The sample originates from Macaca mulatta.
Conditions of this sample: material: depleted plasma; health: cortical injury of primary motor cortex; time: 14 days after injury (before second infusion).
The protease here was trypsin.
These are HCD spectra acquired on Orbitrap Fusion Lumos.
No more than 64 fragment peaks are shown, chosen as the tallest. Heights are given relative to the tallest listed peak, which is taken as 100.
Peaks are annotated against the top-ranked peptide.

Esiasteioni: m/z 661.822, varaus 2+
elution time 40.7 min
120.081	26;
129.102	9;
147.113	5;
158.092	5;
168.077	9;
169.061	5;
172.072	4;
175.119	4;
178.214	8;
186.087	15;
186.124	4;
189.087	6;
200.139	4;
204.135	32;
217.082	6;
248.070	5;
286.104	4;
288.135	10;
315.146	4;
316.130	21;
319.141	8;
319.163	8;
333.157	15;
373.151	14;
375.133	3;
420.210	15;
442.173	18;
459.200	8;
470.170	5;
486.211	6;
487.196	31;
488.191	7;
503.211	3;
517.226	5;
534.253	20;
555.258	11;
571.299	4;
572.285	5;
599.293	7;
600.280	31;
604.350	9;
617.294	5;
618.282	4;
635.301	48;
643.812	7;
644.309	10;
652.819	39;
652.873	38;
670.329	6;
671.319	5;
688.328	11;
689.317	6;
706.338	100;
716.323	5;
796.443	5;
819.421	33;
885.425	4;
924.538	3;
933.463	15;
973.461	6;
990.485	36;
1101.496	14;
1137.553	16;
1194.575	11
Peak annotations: [(120.081, "imm. F"), (129.102, "y1-18"), (147.113, "y1"), (158.092, "a2"), (168.077, "b2-18"), (169.061, "b2-17"), (172.072, "GN internal"), (186.087, "b2"), (186.124, "y2-18"), (189.087, "TD-28 internal"), (204.135, "y2"), (217.082, "TD internal"), (315.146, "b3-18"), (316.130, "b3-17"), (319.141, "FGN internal"), (319.163, "y3"), (333.157, "b3"), (373.151, "b4-17"), (420.210, "y4"), (486.211, "b5-18"), (487.196, "b5-17"), (517.226, "y5-17"), (534.253, "y5"), (599.293, "b6-18"), (600.280, "b6-17"), (635.301, "y6"), (652.819, "precursor-18^2+"), (670.329, "b7-18"), (671.319, "b7-17"), (689.317, "y7-17"), (706.338, "y7"), (819.421, "y8"), (885.425, "b9-18"), (933.463, "y9"), (973.461, "y10-17"), (990.485, "y10"), (1101.496, "b11-18"), (1137.553, "y11"), (1194.575, "y12")]
Peptide call: QGFGNIATNTDGK
Confidence in the match: confident, 99%
Mods: none; Chemical formula: C55H87N17O21; Share of listed intensity explained: 77%; Measured neutral mass: 1321.629 Da; Residues the ladder does not order: none